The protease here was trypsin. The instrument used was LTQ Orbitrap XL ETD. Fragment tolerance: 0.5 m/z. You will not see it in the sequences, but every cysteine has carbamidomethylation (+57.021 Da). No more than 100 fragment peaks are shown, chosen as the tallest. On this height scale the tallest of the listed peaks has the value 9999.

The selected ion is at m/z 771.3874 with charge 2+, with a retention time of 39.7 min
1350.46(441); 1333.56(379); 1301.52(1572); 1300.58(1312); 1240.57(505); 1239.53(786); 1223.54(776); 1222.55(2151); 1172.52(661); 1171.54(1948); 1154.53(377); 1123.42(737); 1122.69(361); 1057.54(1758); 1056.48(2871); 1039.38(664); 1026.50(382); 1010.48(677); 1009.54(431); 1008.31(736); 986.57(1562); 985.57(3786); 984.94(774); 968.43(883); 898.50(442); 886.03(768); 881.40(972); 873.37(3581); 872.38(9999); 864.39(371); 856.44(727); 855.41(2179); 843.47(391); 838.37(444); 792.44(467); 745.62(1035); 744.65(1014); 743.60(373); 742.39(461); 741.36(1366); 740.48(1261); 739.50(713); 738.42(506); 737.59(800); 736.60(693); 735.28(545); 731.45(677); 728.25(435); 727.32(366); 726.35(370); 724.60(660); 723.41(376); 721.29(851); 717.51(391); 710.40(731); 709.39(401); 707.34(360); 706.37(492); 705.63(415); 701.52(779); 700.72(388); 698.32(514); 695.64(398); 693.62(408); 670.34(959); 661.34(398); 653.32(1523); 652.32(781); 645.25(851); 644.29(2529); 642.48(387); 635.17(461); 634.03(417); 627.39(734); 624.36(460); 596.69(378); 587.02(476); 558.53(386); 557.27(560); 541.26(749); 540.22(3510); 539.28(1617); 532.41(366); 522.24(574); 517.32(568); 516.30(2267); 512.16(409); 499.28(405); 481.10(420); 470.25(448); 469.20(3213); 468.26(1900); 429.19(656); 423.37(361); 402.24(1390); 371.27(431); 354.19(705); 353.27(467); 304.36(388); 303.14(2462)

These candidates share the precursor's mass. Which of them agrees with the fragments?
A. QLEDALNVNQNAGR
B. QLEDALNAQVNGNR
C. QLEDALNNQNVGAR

QLEDALNNQNVGAR (C).

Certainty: 0.99
Ions assigned: 303.14 (y3), 402.24 (y4), 516.30 (y5), 644.29 (y6), 872.38 (y8), 985.57 (y9), 1056.48 (y10), 1171.54 (y11), 1300.58 (y12), 557.27 (b5), 670.34 (b6), 898.50 (b8), 1026.50 (b9), 1239.53 (b11), 499.28 (y5-NH3), 741.36 (y7-NH3), 855.41 (y8-NH3), 968.43 (y9-NH3), 1154.53 (y11-NH3), 354.19 (b3-NH3), 468.26 (b4-H2O), 469.20 (b4-NH3), 539.28 (b5-H2O), 540.22 (b5-NH3), 652.32 (b6-H2O), 653.32 (b6-NH3), 881.40 (b8-NH3), 1123.42 (b10-NH3), 1222.55 (b11-NH3), 470.25 (b4-NH3 M+1), 517.32 (y5 M+1), 541.26 (b5-NH3 M+1), 645.25 (y6 M+1), 742.39 (y7-NH3 M+1), 856.44 (y8-NH3 M+1), 873.37 (y8 M+1), 986.57 (y9 M+1), 1057.54 (y10 M+1), 1172.52 (y11 M+1), 1223.54 (b11-NH3 M+1), 1240.57 (b11 M+1)